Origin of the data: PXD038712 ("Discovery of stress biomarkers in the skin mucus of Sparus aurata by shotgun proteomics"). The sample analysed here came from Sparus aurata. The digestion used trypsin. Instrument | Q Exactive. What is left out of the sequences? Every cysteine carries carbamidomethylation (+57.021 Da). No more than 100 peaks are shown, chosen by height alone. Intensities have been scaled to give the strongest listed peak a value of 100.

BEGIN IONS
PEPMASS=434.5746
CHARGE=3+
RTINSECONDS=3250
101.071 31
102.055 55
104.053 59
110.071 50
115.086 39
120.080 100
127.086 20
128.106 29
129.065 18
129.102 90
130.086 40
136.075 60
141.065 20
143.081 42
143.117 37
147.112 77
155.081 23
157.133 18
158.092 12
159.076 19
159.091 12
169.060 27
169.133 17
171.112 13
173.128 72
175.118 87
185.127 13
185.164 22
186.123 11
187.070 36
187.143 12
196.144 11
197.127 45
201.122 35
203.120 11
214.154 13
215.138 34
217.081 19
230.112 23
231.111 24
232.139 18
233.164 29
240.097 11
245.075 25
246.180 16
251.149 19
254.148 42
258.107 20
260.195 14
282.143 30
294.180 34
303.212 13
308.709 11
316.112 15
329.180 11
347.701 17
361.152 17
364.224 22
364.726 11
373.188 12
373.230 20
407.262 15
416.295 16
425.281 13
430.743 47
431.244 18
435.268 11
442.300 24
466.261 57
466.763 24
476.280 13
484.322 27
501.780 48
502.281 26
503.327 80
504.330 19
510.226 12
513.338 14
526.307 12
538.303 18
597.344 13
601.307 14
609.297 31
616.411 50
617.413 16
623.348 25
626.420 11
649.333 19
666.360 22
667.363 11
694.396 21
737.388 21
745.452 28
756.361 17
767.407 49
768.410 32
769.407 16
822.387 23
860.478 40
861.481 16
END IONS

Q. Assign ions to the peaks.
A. 175.118 [y1 +R]; 303.212 [y2 +K]; 416.295 [y3 +L]; 503.327 [y4 +S]; 616.411 [y5 +L]; 308.709 [y5²⁺]; 745.452 [y6 +E]; 373.230 [y6²⁺]; 860.478 [y7 +D]; 430.743 [y7²⁺]; 466.261 [y8²⁺ +A]; 501.780 [y9²⁺ +A]; 187.070 [b2 +EG]; 158.092 [y1-NH3]; 364.224 [y6-H2O²⁺]; 169.060 [b2-H2O]; 282.143 [b3-H2O]; 102.055 [a1]; 159.076 [a2]; 258.107 [int(AAD)]; 316.112 [int(ADE)]; 442.300 [int(LSLK)]; 364.726 [y6-H2O²⁺+i]; 431.244 [y7²⁺+i]; 466.763 [y8²⁺+i]; 502.281 [y9²⁺+i]; 504.330 [y4+i]; 617.413 [y5+i]; 861.481 [y7+i]

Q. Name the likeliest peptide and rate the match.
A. EGIAADELSLKR
Certainty: 99%

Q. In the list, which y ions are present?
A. y1, y2, y3, y4, y5, y6, y7, y8 and y9.

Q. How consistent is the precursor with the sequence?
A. Theoretical m/z 434.5735; mass error +2.5 ppm.